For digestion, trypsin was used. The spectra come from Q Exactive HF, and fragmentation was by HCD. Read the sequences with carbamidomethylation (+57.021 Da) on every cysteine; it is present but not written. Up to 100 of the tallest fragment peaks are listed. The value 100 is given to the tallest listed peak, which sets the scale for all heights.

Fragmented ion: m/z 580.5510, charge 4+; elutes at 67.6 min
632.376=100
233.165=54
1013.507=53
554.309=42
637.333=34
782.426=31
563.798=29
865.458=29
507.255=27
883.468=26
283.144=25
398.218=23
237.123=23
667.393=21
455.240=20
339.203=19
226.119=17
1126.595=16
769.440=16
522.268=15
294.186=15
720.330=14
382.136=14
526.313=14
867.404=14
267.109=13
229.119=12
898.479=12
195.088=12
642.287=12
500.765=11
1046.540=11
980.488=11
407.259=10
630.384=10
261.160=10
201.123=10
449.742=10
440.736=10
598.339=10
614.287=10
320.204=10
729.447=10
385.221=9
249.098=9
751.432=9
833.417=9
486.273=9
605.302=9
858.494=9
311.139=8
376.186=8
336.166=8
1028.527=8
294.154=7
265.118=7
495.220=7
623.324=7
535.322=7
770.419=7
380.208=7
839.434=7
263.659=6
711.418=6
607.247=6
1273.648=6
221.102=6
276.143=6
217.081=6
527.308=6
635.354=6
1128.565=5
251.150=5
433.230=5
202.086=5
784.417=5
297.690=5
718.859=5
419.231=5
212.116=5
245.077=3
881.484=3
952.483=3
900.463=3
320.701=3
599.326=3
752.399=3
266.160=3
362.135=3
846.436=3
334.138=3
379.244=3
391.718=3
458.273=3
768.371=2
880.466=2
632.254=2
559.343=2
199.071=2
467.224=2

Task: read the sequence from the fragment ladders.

The precursor m/z of 580.5510 at charge 4+ translates to a neutral mass of 2318.175 Da.

For the y series, read from the C-terminus and start from water plus a proton (19.018):
y2 294.186: +275.168 = possibly F + K (order not shown)
y3 407.259: +113.073 = L/I
y4 535.322: +128.063 = Q
y5 632.376: +97.054 = P
y6 769.440: +137.064 = H
y7 898.479: +129.039 = E
y8 1013.507: +115.028 = D
y9 1126.595: +113.088 = L/I
y10 1273.648: +147.053 = F
Subtract the last y ion from the whole peptide (MH+): 1045.53 = unidentified residues

Reading the b ions from the N-terminus, with a proton (1.007) as the start:
b2 261.160: +260.153 = possibly F + L/I (order not shown)
b3 398.218: +137.058 = H
b4 455.240: +57.022 = G
b5 554.309: +99.069 = V
b6 667.393: +113.084 = L/I
b7 782.426: +115.033 = D
b8 883.468: +101.042 = T
b9 1046.540: +163.072 = Y

Together the steps give <gap 260.153>HGVLDTYFLDEHPQL<gap 275.168>, with each open stretch written as its mass. Any L could be I.

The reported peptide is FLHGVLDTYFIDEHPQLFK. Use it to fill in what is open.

Gap 260.153 -> FL (260.152)
Gap 275.168 -> FK (275.163)
The whole peptide comes to 2318.174 Da, against 2318.175 measured.

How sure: confident, 99%
Assignments: 294.186 -> y2 +FK, 407.259 -> y3 +L, 535.322 -> y4 +Q, 632.376 -> y5 +P, 769.440 -> y6 +H, 385.221 -> y6^2, 898.479 -> y7 +E, 449.742 -> y7^2, 1013.507 -> y8 +D, 507.255 -> y8^2, 1126.595 -> y9 +I, 563.798 -> y9^2, 1273.648 -> y10 +F, 637.333 -> y10^2, 718.859 -> y11^2 +Y, 261.160 -> b2 +FL, 398.218 -> b3 +H, 455.240 -> b4 +G, 554.309 -> b5 +V, 667.393 -> b6 +L, 782.426 -> b7 +D, 391.718 -> b7^2, 883.468 -> b8 +T, 1046.540 -> b9 +Y, 752.399 -> y6-17, 880.466 -> y7-18, 440.736 -> y7-18^2, 952.483 -> y16-18^2, 380.208 -> b3-18, 865.458 -> b8-18, 433.230 -> b8-18^2, 1028.527 -> b9-18, 233.165 -> a2, 526.313 -> a5, 195.088 -> internal HG, 199.071 -> internal DT-18, 201.123 -> internal LD-28, 217.081 -> internal DT, 226.119 -> internal PQ, 229.119 -> internal LD, 237.123 -> internal TY-28, 245.077 -> internal DE, 249.098 -> internal EH-18, 251.150 -> internal LH, 265.118 -> internal TY, 267.109 -> internal EH, 283.144 -> internal YF-28, 294.154 -> internal HGV, 311.139 -> internal YF, 339.203 -> internal PQL, 376.186 -> internal FID, 382.136 -> internal DEH, 486.273 -> internal PQLF, 495.220 -> internal IDEH